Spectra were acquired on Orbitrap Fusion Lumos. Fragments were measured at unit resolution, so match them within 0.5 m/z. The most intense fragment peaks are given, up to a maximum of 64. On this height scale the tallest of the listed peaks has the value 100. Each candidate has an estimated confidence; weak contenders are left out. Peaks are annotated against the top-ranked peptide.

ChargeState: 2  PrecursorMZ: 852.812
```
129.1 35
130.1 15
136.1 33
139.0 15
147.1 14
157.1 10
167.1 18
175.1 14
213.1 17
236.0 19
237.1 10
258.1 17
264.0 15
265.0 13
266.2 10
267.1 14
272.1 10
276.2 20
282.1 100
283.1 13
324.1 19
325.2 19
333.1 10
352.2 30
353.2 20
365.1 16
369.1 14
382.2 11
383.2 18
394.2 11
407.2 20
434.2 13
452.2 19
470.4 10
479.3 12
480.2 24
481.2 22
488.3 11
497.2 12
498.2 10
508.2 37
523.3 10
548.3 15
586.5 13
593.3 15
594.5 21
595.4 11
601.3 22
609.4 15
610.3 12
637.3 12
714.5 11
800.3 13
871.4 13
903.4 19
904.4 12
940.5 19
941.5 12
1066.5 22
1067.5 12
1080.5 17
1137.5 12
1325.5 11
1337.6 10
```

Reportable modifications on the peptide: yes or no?
Yes, phosphorylation on S1.

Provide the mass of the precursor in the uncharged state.
By the relation M = (m/z − 1.00728) × 2, M is 1703.609 Da.

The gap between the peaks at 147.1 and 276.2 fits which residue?
The difference is 129.1, which corresponds to glutamate (E), residue mass 129.0.

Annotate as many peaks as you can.
y_1 +K	147.1
y_2 +E	276.2
y_3 +M	407.2
y_4 +T	508.2
y_5 +E	637.3
y_6 +Y	800.3
y_7 +C	903.4
y_7++	452.2
y_8 +Y	1066.5
y_9 +A	1137.5
y_11 +TS	1325.5
b_2 +S[Phospho]P	265.0
b_4 +DT	481.2
y_1-H2O	129.1
b_2-H3PO4	167.1
b_3-H3PO4	282.1
b_4-H3PO4	383.2
a_3	352.2
Y immonium	136.1
y_7 isotope	904.4
y_8 isotope	1067.5

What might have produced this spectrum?
S[Phospho]PDTSAYCYETMEK - 0.99

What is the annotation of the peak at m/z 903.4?
m/z 903.4, ion y_7, the last 7 residues (CYETMEK), charge 1+.